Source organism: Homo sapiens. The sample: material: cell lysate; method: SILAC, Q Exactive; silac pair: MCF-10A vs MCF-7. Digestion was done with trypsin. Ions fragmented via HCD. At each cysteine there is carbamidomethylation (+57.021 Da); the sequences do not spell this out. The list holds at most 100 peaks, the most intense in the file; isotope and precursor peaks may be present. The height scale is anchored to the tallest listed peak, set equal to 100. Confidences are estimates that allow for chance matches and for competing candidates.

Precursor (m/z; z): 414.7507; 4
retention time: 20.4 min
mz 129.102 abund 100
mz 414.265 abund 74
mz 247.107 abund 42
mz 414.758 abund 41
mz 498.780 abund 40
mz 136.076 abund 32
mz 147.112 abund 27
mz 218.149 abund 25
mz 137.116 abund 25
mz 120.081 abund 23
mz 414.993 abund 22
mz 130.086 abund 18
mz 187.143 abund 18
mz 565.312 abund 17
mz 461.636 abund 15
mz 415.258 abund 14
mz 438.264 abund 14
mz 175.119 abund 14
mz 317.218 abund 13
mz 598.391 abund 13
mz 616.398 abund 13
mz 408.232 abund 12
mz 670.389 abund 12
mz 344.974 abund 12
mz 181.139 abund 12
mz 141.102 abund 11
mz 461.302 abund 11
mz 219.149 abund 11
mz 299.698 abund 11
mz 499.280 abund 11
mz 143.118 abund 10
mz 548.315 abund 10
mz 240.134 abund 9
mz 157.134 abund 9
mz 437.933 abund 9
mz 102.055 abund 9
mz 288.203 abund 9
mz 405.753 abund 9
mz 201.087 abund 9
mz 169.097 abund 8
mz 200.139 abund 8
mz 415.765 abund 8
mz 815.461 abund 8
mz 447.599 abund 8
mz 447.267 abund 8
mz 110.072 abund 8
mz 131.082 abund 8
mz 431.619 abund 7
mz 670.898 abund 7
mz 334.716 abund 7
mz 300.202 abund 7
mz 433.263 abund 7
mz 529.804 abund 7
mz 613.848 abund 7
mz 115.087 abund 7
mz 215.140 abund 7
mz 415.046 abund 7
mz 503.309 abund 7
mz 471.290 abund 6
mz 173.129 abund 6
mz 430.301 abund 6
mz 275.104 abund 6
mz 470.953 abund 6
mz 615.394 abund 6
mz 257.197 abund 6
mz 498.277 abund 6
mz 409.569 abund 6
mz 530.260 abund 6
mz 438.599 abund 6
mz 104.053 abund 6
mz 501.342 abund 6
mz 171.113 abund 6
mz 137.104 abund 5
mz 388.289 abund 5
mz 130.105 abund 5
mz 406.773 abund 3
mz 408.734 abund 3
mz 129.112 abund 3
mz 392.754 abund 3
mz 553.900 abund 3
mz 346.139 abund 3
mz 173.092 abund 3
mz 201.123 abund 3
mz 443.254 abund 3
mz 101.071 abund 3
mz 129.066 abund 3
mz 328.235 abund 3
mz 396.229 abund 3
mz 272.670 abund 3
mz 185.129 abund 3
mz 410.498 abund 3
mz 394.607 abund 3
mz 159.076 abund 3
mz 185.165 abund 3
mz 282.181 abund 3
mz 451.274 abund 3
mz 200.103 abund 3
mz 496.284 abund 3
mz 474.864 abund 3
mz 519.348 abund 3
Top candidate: (-17.03)-QYAEKKAKKPALVAK
How sure: firm, 99%
Molecular formula: C77H130N20O20
Calculated mass: 1654.9770 Da
Intensity explained: 38%
Cleavages seen: 9 of 14
Protein: Elongation factor 1-delta (EEF1D, P29692)
Position in protein: 181-195
Precursor neutral mass: 1654.974 Da
Labelled peaks:
101.07  imm. Q
102.06  imm. E
129.10  y1-H2O
130.09  y1-NH3
130.11  y1-H2O 13C
136.08  imm. Y
147.11  y1
200.14  y2-H2O
201.12  y2-NH3
218.15  y2
247.11  a2
275.10  b2
282.18  int. PAL
299.70  y6²⁺
300.20  y6²⁺ 13C
317.22  y3
328.24  int. KKA
346.14  b3
394.61  y11³⁺
409.57  b11³⁺
410.50  parent-NH3⁴⁺
430.30  y4
447.27  b12³⁺
447.60  b12³⁺ 13C
461.30  y13³⁺
461.64  y13³⁺ 13C
501.34  y5
529.80  b9²⁺
598.39  y6
613.85  b11²⁺
670.39  b12²⁺